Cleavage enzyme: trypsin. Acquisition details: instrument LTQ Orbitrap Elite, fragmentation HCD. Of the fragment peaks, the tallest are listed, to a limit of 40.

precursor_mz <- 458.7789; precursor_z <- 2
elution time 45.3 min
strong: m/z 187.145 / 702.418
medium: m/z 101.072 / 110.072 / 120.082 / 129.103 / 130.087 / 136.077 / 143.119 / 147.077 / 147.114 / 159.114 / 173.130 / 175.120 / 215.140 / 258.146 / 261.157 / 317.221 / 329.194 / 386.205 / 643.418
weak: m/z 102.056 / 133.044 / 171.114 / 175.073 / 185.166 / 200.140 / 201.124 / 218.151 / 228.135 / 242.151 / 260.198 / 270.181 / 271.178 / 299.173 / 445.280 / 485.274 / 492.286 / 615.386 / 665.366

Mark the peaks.
101.07 imm. Q, 129.10 y1-H2O, 130.09 y1-NH3, 143.12 internal GL-CO, 147.11 y1, 171.11 internal GL, 187.15 a2, 200.14 y2-H2O, 201.12 y2-NH3, 215.14 b2, 218.15 y2, 228.14 internal QV, 242.15 internal LQ, 258.15 internal LSG, 299.17 internal GLQ, 317.22 y3, 386.21 internal SGLQ, 445.28 y4, 615.39 y6, 702.42 y7

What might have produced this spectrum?
TLSGLQVAK
Reliability: 99%

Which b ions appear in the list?
b2.